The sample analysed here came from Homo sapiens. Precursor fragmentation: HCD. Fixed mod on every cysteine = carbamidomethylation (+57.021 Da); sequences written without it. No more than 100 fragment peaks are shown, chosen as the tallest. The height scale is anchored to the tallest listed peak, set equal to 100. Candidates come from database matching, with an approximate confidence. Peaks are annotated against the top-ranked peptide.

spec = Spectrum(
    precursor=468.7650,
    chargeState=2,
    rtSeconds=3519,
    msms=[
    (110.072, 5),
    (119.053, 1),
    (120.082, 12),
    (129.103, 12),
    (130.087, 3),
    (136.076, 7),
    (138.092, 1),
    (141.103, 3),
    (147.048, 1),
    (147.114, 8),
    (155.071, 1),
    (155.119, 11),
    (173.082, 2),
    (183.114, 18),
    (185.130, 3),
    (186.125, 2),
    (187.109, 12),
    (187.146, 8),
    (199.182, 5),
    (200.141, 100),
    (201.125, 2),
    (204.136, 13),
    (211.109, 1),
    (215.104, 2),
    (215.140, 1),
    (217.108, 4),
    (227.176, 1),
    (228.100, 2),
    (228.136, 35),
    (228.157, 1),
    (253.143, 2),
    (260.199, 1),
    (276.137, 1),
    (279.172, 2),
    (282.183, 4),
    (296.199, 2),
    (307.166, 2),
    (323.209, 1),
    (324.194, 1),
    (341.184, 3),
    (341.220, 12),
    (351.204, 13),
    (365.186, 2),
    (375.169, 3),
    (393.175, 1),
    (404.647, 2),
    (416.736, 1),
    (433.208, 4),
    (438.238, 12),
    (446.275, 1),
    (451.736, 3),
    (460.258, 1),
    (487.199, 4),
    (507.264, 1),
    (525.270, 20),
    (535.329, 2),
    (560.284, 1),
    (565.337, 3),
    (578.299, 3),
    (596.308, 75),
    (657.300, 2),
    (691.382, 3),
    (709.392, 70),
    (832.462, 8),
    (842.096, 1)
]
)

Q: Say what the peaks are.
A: y1 +K = 147.114 | y2 +G = 204.136 | y3 +F = 351.204 | y4 +S = 438.238 | y5 +S = 525.270 | y6 +A = 596.308 | y7 +I = 709.392 | b2 +NL = 228.136 | b3 +I = 341.220 | y1-H2O = 129.103 | y1-NH3 = 130.087 | y2-H2O = 186.125 | y2-NH3 = 187.109 | y5-H2O = 507.264 | y6-H2O = 578.299 | y7-H2O = 691.382 | b2-NH3 = 211.109 | b3-H2O = 323.209 | b3-NH3 = 324.194 | a2 = 200.141 | IA internal = 185.130 | LI-CO internal = 199.182 | LI internal = 227.176 | Imm-F = 120.082

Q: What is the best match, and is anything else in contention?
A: NLIASSFGK (confidence 0.99)

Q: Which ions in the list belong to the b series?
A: b2 and b3.

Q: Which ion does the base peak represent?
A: That peak, m/z 200.141, is a2: the first 2 residues (NL), charge 1+, minus CO.

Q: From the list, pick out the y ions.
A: y1, y2, y3, y4, y5, y6 and y7.